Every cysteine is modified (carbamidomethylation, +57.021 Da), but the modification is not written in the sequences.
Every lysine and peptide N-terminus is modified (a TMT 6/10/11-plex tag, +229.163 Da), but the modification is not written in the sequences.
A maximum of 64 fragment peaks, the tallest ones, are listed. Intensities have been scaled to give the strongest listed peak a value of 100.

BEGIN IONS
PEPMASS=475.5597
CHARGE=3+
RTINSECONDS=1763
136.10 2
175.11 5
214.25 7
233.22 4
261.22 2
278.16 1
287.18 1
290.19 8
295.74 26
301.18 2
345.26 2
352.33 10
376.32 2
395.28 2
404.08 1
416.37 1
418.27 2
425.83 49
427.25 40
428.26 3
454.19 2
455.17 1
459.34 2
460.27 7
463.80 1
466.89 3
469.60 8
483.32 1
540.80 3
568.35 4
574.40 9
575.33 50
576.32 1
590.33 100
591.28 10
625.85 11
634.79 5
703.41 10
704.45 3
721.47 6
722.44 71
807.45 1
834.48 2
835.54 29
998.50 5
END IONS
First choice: DN[+0.9840]DFIYHDR - 98%
Mods: deamidation on N2; Formula: C60[13C]4H90N15[15N]O21; Calculated mass: 1423.6571 Da; Precursor error: +0.1 ppm; Share of listed intensity explained: 90%; Bonds covered: 8 of 8; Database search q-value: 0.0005; Source protein: Programmed cell death 6-interacting protein (PDCD6IP, Q8WUM4); Taxon: Homo sapiens; Precursor neutral mass: 1423.657 Da; Residues the ladder does not order: none
Peaks accounted for: y1 at 175.11, y2 at 290.19, y3 at 427.25, y3++ at 214.25, y4 at 590.33, y4++ at 295.74, y5 at 703.41, y5++ at 352.33, y6++ at 425.83, y8++ at 540.80, b1 at 345.26, b2 at 460.27, b3 at 575.33, b4 at 722.44, b5 at 835.54, b6 at 998.50, b7++ at 568.35, b8++ at 625.85, p-H2O+++ at 469.60, Imm-Y at 136.10, y3 13C at 428.26, b3 13C at 576.32, y4 13C at 591.28

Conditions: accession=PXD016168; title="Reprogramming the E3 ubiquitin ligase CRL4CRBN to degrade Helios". Material from Homo sapiens was analysed. The proteins underwent trypsin digestion. Acquired on Orbitrap Fusion Lumos with CID. Low-resolution MS/MS; allow 0.5 m/z on fragment masses.